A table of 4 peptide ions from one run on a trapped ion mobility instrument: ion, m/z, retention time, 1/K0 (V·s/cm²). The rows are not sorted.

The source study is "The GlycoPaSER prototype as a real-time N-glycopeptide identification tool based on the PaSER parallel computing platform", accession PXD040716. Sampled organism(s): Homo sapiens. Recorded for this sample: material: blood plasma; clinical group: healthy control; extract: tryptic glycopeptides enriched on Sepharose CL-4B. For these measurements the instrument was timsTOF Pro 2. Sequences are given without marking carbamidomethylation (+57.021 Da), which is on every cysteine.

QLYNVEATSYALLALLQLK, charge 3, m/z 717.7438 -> 1/K0 1.095, RT 17.0 min
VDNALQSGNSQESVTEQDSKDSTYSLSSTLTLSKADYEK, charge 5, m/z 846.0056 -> 1/K0 1.099, RT 10.1 min
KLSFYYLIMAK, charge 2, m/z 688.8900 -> 1/K0 1.054, RT 12.9 min
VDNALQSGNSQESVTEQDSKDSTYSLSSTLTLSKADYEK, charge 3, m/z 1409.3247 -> 1/K0 1.299, RT 10.1 min